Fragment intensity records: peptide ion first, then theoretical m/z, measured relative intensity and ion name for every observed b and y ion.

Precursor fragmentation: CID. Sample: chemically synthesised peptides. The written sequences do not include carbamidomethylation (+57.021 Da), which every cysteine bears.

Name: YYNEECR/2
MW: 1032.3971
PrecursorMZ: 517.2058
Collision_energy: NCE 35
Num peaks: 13
175.119 10 y1
327.134 240 b2
335.150 90 y2
354.142 10 y5²⁺
435.674 20 y6²⁺
441.177 60 b3
464.192 120 y3
570.219 50 b4
593.235 150 y4
699.262 20 b5
707.278 999 y5
859.293 10 b6
870.341 60 y6

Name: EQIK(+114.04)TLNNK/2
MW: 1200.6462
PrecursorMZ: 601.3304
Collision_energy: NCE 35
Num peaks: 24
244.645 50 y4²⁺
258.108 180 b2
261.156 200 y2
295.169 50 y5²⁺
307.169 40 b4²⁺
357.693 140 b5²⁺
371.193 150 b3
375.199 160 y3
414.235 150 b6²⁺
416.238 70 y6²⁺
471.256 420 b7²⁺
472.780 340 y7²⁺
488.283 370 y4
528.278 340 b8²⁺
536.809 250 y8²⁺
589.330 999 y5
613.330 30 b4
714.378 180 b5
827.462 240 b6
831.468 90 y6
941.505 140 b7
944.552 30 y7
1055.548 280 b8
1072.611 60 y8

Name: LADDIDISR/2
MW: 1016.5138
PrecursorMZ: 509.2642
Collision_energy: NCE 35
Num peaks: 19
175.119 30 y1
185.128 200 b2
262.151 110 y2
300.155 80 b3
302.177 10 y5²⁺
359.690 10 y6²⁺
375.235 100 y3
415.182 140 b4
417.204 30 y7²⁺
452.722 40 y8²⁺
490.262 519 y4
528.266 140 b5
603.346 200 y5
643.293 70 b6
718.373 180 y6
756.377 70 b7
833.400 999 y7
843.409 20 b8
904.437 150 y8

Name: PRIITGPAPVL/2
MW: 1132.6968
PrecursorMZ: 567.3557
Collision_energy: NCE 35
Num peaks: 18
231.170 20 y2
254.161 30 b2
328.223 460 y3
367.245 20 b3
368.229 10 b7²⁺
403.748 40 b8²⁺
452.274 420 b9²⁺
480.329 150 b4
496.313 40 y5
501.808 999 b10²⁺
553.334 150 y6
581.377 130 b5
638.398 50 b6
654.382 100 y7
735.451 20 b7
806.488 899 b8
880.550 20 y9
1002.609 30 b10

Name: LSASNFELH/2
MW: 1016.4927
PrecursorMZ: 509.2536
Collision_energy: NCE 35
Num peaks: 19
156.077 40 y1
201.123 270 b2
269.161 80 y2
272.160 20 b3
330.161 10 y5²⁺
359.193 40 b4
373.677 20 y6²⁺
398.203 170 y3
409.196 160 y7²⁺
452.712 100 y8²⁺
473.235 60 b5
545.272 200 y4
620.304 30 b6
659.315 220 y5
746.347 470 y6
749.346 30 b7
817.384 999 y7
862.430 30 b8
904.416 270 y8

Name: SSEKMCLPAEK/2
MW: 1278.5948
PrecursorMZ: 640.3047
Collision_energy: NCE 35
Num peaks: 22
276.155 60 y2
304.114 30 b3
347.193 50 y3
432.209 70 b4
444.245 759 y4
467.212 20 b8²⁺
488.751 340 y8²⁺
502.731 10 b9²⁺
553.273 210 y9²⁺
557.329 190 y5
563.249 210 b5
567.252 10 b10²⁺
596.789 140 y10²⁺
717.360 599 y6
723.280 90 b6
836.364 500 b7
848.400 999 y7
933.417 30 b8
976.495 180 y8
1004.454 110 b9
1105.538 50 y9
1133.497 210 b10

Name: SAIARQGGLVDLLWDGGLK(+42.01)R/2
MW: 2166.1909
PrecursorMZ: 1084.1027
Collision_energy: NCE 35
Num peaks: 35
499.299 50 b5
515.330 10 y4
572.352 799 y5
627.357 20 b6
657.364 10 y11²⁺
684.379 20 b7
687.378 40 y6
741.400 20 b8
742.417 10 y13²⁺
798.431 10 b15²⁺
826.941 20 b16²⁺
854.484 30 b9
855.452 20 b17²⁺
873.458 60 y7
948.526 30 y17²⁺
953.553 60 b10
986.542 40 y8
1005.068 30 y18²⁺
1040.587 30 y19²⁺
1068.580 799 b11
1099.626 609 y9
1181.664 30 b12
1214.653 80 y10
1294.748 80 b13
1313.721 50 y11
1426.805 20 y12
1480.827 50 b14
1483.827 30 y13
1540.848 70 y14
1595.854 999 b15
1652.875 30 b16
1668.907 40 y15
1709.897 10 b17
1822.981 20 b18
1993.087 40 b19

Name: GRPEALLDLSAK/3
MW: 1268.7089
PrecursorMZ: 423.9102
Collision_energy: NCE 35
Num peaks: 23
147.113 20 y1
218.150 30 y2
256.135 40 b5²⁺
267.150 20 y5²⁺
305.182 80 y3
311.183 10 b3
312.677 829 b6²⁺
323.692 420 y6²⁺
369.219 999 b7²⁺
380.234 120 y7²⁺
415.753 110 y8²⁺
418.266 110 y4
440.225 30 b4
483.274 120 b9²⁺
511.262 240 b5
526.790 50 b10²⁺
528.800 20 y10²⁺
533.293 629 y5
562.309 20 b11²⁺
606.851 20 y11²⁺
624.346 310 b6
646.377 539 y6
759.461 20 y7

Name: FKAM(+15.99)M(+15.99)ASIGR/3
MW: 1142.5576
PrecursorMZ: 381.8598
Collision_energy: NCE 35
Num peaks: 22
173.116 54 y3²⁺
216.632 36 y4²⁺
232.140 309 y2
276.171 164 b2
321.143 291 b5²⁺
325.668 109 y6²⁺
345.224 636 y3
347.208 36 b3
356.661 708 b6²⁺
399.186 36 y7²⁺
400.177 291 b7²⁺
432.257 999 y4
434.704 381 y8²⁺
456.720 73 b8²⁺
485.230 54 b9²⁺
494.243 54 b4
498.752 254 y9²⁺
503.294 218 y5
641.279 36 b5
650.329 36 y6
712.316 36 b6
799.348 18 b7

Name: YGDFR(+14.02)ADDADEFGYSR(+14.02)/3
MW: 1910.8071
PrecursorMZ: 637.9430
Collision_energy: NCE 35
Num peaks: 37
189.135 10 y1
221.092 20 b2
276.167 80 y2
322.164 80 y5²⁺
336.119 40 b3
420.188 40 b7²⁺
439.230 180 y3
444.198 30 y7²⁺
477.701 180 b8²⁺
479.717 50 y8²⁺
483.187 10 b4
496.251 999 y4
513.220 80 b9²⁺
537.230 20 y9²⁺
570.733 400 b10²⁺
594.744 30 y10²⁺
630.262 10 y11²⁺
643.320 260 y5
653.304 40 b5
708.789 240 b12²⁺
715.321 30 y12²⁺
724.341 20 b6
737.299 110 b13²⁺
772.362 170 y6
788.855 100 y13²⁺
818.831 70 b14²⁺
839.368 40 b7
846.368 160 y14²⁺
862.347 130 b15²⁺
874.879 50 y15²⁺
887.389 110 y7
954.395 50 b8
958.427 180 y8
1025.432 80 b9
1073.453 20 y9
1140.459 50 b10
1269.502 60 b11

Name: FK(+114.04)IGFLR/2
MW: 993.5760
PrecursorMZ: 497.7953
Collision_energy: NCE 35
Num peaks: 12
175.119 30 y1
288.203 60 y2
390.214 350 b2
424.261 100 y6²⁺
435.271 60 y3
492.293 370 y4
503.298 60 b3
560.319 30 b4
605.377 999 y5
707.388 40 b5
820.472 50 b6
847.515 20 y6

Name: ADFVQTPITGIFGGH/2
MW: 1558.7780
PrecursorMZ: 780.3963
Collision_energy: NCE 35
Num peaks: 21
270.120 20 y3
334.140 120 b3
417.188 120 y4
433.208 140 b4
530.272 10 y5
561.267 120 b5
564.296 20 y11²⁺
587.294 100 y6
613.830 30 y12²⁺
662.314 340 b6
687.364 70 y13²⁺
688.341 150 y7
801.425 10 y8
872.451 70 b8
898.478 999 y9
973.499 50 b9
999.526 549 y10
1127.584 290 y11
1143.604 90 b11
1226.653 30 y12
1290.673 40 b12

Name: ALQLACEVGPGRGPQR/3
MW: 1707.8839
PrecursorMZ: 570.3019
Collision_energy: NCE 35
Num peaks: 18
185.128 40 b2
313.187 120 b3
384.217 150 y7²⁺
412.728 230 y8²⁺
426.271 70 b4
457.252 30 y4
462.262 70 y9²⁺
497.308 90 b5
526.783 70 y10²⁺
606.799 390 y11²⁺
626.827 50 b12²⁺
642.317 460 y12²⁺
657.339 10 b6
698.859 999 y13²⁺
762.889 999 y14²⁺
786.381 10 b7
885.450 50 b8
942.471 50 b9